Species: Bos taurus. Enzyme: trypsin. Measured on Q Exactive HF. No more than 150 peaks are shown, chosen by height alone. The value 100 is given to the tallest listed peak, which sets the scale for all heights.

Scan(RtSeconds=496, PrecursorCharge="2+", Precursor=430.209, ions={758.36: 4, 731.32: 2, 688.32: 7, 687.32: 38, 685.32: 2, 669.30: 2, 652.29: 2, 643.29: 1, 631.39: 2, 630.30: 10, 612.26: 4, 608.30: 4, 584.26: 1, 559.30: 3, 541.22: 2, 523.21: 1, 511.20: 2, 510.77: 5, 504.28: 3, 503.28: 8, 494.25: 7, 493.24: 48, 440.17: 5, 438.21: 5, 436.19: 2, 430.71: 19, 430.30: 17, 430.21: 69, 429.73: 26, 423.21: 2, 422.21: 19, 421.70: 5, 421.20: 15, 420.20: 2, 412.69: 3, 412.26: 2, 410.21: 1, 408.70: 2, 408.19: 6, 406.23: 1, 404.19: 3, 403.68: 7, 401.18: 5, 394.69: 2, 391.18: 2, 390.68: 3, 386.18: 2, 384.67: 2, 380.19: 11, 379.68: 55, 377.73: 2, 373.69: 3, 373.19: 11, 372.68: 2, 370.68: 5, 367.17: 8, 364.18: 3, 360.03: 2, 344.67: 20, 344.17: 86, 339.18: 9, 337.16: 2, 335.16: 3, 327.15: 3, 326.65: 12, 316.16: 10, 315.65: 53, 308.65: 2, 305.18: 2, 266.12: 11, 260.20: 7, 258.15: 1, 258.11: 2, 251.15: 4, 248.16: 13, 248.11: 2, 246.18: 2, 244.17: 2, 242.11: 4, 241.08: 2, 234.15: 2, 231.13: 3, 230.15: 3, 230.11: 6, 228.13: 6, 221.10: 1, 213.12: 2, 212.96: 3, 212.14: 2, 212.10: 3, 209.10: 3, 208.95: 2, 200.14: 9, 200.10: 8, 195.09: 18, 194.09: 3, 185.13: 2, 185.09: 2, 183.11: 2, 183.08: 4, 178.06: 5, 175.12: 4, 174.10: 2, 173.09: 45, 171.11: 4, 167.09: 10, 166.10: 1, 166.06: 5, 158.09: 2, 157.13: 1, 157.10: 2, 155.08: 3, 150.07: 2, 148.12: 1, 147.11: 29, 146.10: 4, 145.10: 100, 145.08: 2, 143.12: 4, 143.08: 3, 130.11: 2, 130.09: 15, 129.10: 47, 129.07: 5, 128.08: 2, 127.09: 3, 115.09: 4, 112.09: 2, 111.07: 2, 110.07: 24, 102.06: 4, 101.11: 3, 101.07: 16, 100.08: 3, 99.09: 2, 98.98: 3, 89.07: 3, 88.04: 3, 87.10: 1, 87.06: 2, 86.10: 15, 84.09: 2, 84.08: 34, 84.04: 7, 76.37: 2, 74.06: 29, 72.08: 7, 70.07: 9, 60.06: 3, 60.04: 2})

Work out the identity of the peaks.
- 147.11: y(1) +K
- 248.16: y(2) +T
- 422.21: y(3) +C[Propionamide]
- 493.24: y(4) +A
- 630.30: y(5) +H
- 315.65: y(5)++
- 687.32: y(6) +G
- 344.17: y(6)++
- 758.36: y(7) +A
- 379.68: y(7)++
- 173.09: b(2) +TA
- 230.11: b(3) +G
- 367.17: b(4) +H
- 438.21: b(5) +A
- 612.26: b(6) +C[Propionamide]
- 129.10: y(1)-H2O
- 130.09: y(1)-NH3
- 230.15: y(2)-H2O
- 231.13: y(2)-NH3
- 335.16: y(6)-H2O++
- 370.68: y(7)-H2O++
- 155.08: b(2)-H2O
- 212.10: b(3)-H2O
- 420.20: b(5)-H2O
- 74.06: a(1)
- 145.10: a(2)
- 339.18: a(4)
- 410.21: a(5)
- 584.26: a(6)
- 421.20: p-H2O++
- 430.21: p++
- 101.07: internal-AG-CO
- 129.07: internal-AG
- 167.09: internal-GH-CO
- 195.09: internal-GH
- 209.10: internal-HA
- 266.12: internal-AGH
- 337.16: internal-AGHA
- 440.17: internal-GHAC[Propionamide]
- 84.08: Imm-K-NH3
- 101.11: Imm-K
- 110.07: Imm-H
- 111.07: Imm-H isotope
- 130.11: y(1)-H2O isotope
- 146.10: a(2) isotope
- 148.12: y(1) isotope
- 174.10: b(2) isotope
- 316.16: y(5)++ isotope
- 344.67: y(6)++ isotope
- 380.19: y(7)++ isotope
- 421.70: p-H2O++ isotope
- 423.21: y(3) isotope
- 430.71: p++ isotope
- 494.25: y(4) isotope

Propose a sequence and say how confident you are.
TAGHAC[Propionamide]TK (high, 99%)

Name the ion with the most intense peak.
Assignment for m/z 145.10: a(2), i.e. the first 2 residues (TA), charge 1+, minus CO.

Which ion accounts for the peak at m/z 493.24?
The ion y(4) gives the peak at m/z 493.24; it corresponds to the last 4 residues (ACTK), charge 1+.

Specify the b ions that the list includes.
b2, b3, b4, b5 and b6.